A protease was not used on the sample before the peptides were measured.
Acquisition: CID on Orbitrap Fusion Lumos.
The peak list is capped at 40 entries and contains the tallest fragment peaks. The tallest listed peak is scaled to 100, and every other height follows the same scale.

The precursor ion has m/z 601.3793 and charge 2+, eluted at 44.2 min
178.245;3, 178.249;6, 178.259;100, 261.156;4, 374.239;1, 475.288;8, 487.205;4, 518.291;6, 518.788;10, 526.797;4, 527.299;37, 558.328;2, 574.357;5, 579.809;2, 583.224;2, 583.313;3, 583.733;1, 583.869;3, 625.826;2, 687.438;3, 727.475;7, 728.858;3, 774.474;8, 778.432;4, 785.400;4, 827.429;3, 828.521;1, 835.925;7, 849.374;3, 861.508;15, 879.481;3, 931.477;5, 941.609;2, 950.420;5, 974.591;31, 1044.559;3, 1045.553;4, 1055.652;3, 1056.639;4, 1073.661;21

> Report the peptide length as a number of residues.
Number of residues: 11.

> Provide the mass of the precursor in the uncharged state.
Subtract 1.00728 from the m/z and multiply the result by 2: 1200.744 Da.

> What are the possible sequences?
* KVLSSLVTLNK | 99%

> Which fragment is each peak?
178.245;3 ?, 178.249;6 ?, 178.259;100 ?, 261.156;4 y2, 374.239;1 y3, 475.288;8 y4, 487.205;4 ?, 518.291;6 ?, 518.788;10 ?, 526.797;4 ?, 527.299;37 ?, 558.328;2 ?, 574.357;5 y5, 579.809;2 ?, 583.224;2 ?, 583.313;3 ?, 583.733;1 ?, 583.869;3 ?, 625.826;2 ?, 687.438;3 y6, 727.475;7 b7, 728.858;3 ?, 774.474;8 y7, 778.432;4 ?, 785.400;4 ?, 827.429;3 ?, 828.521;1 b8, 835.925;7 ?, 849.374;3 ?, 861.508;15 y8, 879.481;3 ?, 931.477;5 ?, 941.609;2 b9, 950.420;5 ?, 974.591;31 y9, 1044.559;3 ?, 1045.553;4 ?, 1055.652;3 b10, 1056.639;4 y10-NH3, 1073.661;21 y10